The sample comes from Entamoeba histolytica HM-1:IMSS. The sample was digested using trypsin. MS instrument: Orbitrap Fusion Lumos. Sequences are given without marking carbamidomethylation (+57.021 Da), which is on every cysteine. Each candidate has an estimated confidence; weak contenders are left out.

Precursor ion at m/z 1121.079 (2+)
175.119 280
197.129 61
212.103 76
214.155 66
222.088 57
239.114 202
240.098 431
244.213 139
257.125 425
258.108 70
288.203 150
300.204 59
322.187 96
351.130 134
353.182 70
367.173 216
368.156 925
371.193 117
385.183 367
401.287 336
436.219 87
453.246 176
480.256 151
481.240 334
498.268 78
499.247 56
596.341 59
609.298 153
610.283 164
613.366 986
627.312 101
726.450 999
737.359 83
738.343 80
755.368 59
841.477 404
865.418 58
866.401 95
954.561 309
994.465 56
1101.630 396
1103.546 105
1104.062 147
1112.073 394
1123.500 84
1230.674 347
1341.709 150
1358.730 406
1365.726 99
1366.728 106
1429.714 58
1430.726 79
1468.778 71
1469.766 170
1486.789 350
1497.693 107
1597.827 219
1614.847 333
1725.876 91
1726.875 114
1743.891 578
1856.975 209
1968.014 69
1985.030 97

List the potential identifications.
QQQIEQQQEFLDLPDILR
Reliability: 0.99

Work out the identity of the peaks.
175.119: y(1), 239.114: b(2)-H2O, 240.098: b(2)-NH3, 257.125: b(2), 258.108: EQ internal, 288.203: y(2), 353.182: QIE-H2O internal, 367.173: b(3)-H2O, 368.156: b(3)-NH3, 371.193: QIE internal, 385.183: b(3), 401.287: y(3), 480.256: b(4)-H2O, 481.240: b(4)-NH3, 498.268: b(4), 499.247: QQIE internal, 596.341: y(5)-NH3, 609.298: b(5)-H2O, 610.283: b(5)-NH3, 613.366: y(5), 627.312: b(5), 726.450: y(6), 737.359: b(6)-H2O, 738.343: b(6)-NH3, 755.368: b(6), 841.477: y(7), 865.418: b(7)-H2O, 866.401: b(7)-NH3, 954.561: y(8), 994.465: b(8)-NH3, 1101.630: y(9), 1112.073: p-H2O 2+, 1123.500: b(9)-NH3, 1230.674: y(10), 1341.709: y(11)-NH3, 1358.730: y(11), 1468.778: y(12)-H2O, 1469.766: y(12)-NH3, 1486.789: y(12), 1497.693: b(12)-H2O, 1597.827: y(13)-NH3, 1614.847: y(13), 1726.875: y(14)-NH3, 1743.891: y(14), 1856.975: y(15), 1968.014: y(16)-NH3, 1985.030: y(16)

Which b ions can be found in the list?
b2, b3, b4, b5 and b6.

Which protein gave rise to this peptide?
Vacuolar protein sorting-associated protein 51 homolog (EHI_124320, B1N351), residues 103 to 120 (shared; other genes: 1).

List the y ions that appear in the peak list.
y1, y2, y3, y5, y6, y7, y8, y9, y10, y11, y12, y13, y14, y15 and y16.

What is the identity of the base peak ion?
That's y(6) at m/z 726.450, in other words the last 6 residues (LPDILR), charge 1+.